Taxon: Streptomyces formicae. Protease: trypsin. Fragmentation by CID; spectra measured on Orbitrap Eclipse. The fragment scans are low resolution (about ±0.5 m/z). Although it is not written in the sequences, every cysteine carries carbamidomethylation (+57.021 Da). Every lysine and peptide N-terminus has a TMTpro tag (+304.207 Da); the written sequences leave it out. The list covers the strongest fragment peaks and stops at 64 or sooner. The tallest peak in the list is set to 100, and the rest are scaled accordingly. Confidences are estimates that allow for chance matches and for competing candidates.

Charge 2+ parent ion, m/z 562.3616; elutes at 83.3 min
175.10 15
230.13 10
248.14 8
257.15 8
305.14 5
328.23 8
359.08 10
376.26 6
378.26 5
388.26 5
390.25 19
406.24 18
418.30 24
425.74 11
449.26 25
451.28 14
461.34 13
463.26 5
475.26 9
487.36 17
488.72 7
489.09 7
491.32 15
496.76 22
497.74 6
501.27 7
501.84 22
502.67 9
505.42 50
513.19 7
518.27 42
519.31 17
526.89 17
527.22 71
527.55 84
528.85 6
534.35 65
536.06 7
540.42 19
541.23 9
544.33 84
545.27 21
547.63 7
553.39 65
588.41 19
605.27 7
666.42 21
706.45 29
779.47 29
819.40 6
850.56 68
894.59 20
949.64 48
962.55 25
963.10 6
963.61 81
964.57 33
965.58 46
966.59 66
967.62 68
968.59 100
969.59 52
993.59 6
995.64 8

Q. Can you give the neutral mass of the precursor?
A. (m/z − 1.00728) × 2 = 1122.709 Da.

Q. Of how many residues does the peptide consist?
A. Its length is 7 residues.

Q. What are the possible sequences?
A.
- LTFLAVR (secure)

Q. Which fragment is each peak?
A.
y1+ 175.10
y4++ 230.13
y2-NH3+ 257.15
y3-NH3+ 328.23
a1+ 390.25
b1+ 418.30
a2+ 491.32
b2-H2O+ 501.27
precursor-H2O++ 553.39
y5-NH3+ 588.41
y5+ 605.27
b3+ 666.42
y6+ 706.45
b4+ 779.47
b5+ 850.56
b6+ 949.64